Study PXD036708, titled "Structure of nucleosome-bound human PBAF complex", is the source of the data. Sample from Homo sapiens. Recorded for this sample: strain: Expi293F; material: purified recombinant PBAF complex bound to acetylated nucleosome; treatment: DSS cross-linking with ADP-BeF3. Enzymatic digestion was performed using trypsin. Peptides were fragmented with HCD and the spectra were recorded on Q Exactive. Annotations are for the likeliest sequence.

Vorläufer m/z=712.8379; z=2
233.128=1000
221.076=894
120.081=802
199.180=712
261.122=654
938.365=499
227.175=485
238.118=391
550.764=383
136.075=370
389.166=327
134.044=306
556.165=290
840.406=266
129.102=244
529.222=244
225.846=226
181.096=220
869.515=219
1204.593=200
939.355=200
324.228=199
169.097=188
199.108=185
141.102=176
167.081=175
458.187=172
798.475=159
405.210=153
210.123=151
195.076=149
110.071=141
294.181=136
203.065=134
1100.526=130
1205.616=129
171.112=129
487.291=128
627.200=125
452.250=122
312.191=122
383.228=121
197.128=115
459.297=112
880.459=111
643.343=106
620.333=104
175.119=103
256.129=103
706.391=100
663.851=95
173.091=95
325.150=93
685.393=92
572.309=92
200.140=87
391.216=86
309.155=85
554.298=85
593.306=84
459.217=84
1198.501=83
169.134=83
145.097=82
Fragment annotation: y1 +D = 134.044; y2 +S = 221.076; y4 +PA = 389.166; y5 +S(ph) = 556.165; y6 +A = 627.200; y11 = 1198.501; b2 +LL = 227.175; b3 +P = 324.228; b4 +Y = 487.291; b6 +PT = 685.393; b7 +L = 798.475; b8 +A = 869.515; b11 +S(ph)PA = 1204.593; y2-H2O = 203.065; y5-H3PO4 = 458.187; y6-H3PO4 = 529.222; y9-H3PO4 = 840.406; y11-H3PO4 = 1100.526; a2 = 199.180; a4 = 459.297; precursor-H3PO4²⁺ = 663.851; int(PAS-H2O) = 238.118; int(PAS) = 256.129; int(PTL-H2O) = 294.181; int(PTL) = 312.191; int(PTLA) = 383.228; int(PYPTL) = 572.309; int(PYPTLA) = 643.343; imm Y = 136.075
Assignment: LLPYPTLAS(ph)PASD
Certainty: 0.99
Modified residues: phosphorylation on S9; Precursor mass error: -1.7 ppm; Matched intensity: 48%; Bonds covered: 9 of 12; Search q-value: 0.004; Protein match: TCF3 fusion partner (TFPT, P0C1Z6); Location: 241-253; Taxon: Homo sapiens; Measured neutral mass: 1423.661 Da